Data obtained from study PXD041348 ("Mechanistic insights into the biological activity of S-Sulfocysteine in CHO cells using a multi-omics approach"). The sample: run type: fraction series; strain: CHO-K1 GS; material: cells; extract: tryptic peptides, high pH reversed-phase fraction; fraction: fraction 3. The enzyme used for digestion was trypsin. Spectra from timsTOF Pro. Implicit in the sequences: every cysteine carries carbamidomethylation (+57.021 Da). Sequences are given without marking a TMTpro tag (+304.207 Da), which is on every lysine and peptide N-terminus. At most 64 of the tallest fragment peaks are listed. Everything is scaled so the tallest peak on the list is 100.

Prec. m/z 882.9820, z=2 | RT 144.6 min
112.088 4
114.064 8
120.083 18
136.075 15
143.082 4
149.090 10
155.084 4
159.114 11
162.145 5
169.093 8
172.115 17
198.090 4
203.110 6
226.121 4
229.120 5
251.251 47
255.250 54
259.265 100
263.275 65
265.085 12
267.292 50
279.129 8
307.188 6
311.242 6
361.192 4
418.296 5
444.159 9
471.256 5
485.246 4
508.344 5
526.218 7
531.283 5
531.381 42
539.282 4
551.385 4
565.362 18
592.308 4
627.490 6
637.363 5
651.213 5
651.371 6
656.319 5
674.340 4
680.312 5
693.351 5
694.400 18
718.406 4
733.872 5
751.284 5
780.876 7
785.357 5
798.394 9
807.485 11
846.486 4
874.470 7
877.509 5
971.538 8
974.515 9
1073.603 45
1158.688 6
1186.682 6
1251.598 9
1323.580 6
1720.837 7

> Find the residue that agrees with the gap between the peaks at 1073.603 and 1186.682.
The residue matching the gap of 113.079 is leucine or isoleucine (L/I), residue mass 113.084.

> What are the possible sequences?
- LIPGCEVIQATPY | 98%

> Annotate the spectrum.
b7 (1073.603); b2 (531.381); imm. Y (136.075); b6 (974.515); y2 (279.129); prec-NH3++ (874.470); b8 (1186.682); a8 (1158.688); b1 (418.296); y6-H2O (674.340)

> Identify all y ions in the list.
y2.